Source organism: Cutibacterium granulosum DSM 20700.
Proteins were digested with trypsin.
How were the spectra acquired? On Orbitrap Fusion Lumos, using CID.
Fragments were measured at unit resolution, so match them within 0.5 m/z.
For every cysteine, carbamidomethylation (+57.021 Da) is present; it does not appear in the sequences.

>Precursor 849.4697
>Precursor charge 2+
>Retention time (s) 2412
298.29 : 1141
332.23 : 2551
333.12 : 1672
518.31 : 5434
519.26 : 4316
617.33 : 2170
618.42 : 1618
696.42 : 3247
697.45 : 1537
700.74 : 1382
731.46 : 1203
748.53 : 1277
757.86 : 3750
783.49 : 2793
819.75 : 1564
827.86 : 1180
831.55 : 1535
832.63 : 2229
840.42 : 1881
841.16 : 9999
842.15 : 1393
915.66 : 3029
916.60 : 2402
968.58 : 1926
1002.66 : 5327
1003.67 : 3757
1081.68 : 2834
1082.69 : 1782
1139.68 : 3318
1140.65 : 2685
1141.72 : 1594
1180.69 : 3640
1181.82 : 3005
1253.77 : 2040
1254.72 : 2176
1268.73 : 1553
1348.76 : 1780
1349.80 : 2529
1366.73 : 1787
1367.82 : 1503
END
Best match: AIIFNHSGQIVSVGQK
P(correct): 0.99
PTMs: none
Cleavages seen: 10 of 15
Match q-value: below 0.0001
Precursor neutral mass: 1696.925 Da
Stretches of unproven order: A1-I2, G8-Q9, S12-V13, G14-K16
Annotation:
| m/z | ion |
|---|---|
| 298.29 | b3 |
| 332.23 | y3 |
| 518.31 | y5 |
| 617.33 | y6 |
| 696.42 | b6 |
| 697.45 | b6 isotope |
| 748.53 | y14-H2O++ |
| 757.86 | y14++ |
| 783.49 | b7 |
| 915.66 | y9 |
| 968.58 | b9 |
| 1002.66 | y10 |
| 1003.67 | y10 isotope |
| 1081.68 | b10 |
| 1082.69 | b10 isotope |
| 1139.68 | y11 |
| 1140.65 | y11 isotope |
| 1180.69 | b11 |
| 1181.82 | b11 isotope |
| 1253.77 | y12 |
| 1348.76 | b13-H2O |
| 1349.80 | b13-NH3 |
| 1366.73 | b13 |
| 1367.82 | b13 isotope |